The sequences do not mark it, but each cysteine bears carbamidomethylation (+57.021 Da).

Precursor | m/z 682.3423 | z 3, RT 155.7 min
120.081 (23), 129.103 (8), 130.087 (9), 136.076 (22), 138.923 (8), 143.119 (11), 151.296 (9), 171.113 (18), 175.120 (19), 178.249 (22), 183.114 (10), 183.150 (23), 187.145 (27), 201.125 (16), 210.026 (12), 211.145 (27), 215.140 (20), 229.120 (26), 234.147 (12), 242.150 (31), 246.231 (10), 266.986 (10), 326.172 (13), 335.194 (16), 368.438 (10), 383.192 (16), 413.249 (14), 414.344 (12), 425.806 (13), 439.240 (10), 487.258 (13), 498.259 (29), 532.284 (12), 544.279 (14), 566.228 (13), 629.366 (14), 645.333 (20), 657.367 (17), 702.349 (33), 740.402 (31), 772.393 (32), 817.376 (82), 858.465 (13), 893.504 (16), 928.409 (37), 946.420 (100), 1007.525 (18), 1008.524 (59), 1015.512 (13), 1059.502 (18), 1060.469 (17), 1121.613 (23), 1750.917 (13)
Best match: IDPLFEGLTIEN(+0.98)GFYTSK (very strong)
Modifications: deamidation on N12 | Chemical formula: C95H141N19O31 | Precursor error: +0.5 ppm | Cleavages seen: 11 of 17 | Taxon: Caenorhabditis elegans
Fragment assignments: 946.420 [y8] | 817.376 [y7] | 928.409 [y8-H2O] | 702.349 [y6] | 772.393 [b7] | 498.259 [y4] | 211.145 [int(PL)] | 187.145 [int(LT-CO)] | 229.120 [b2] | 183.150 [int(PL-CO)] | 120.081 [immonium F] | 136.076 [immonium Y] | 645.333 [y5] | 215.140 [int(LT)] | 1059.502 [y9] | 171.113 [int(GL)] | 657.367 [int(PLFEGL)] | 201.125 [a2] | 335.194 [y3] | 544.279 [int(PLFEG)] | 487.258 [int(PLFE)] | 326.172 [b3] | 234.147 [y2] | 143.119 [int(GL-CO)] | 130.087 [y1-NH3] | 129.103 [y1-H2O]

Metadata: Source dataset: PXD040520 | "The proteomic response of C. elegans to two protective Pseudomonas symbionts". The origin of the sample is Caenorhabditis elegans. The protease here was trypsin. Instrument: Orbitrap Fusion Lumos; fragmentation: HCD.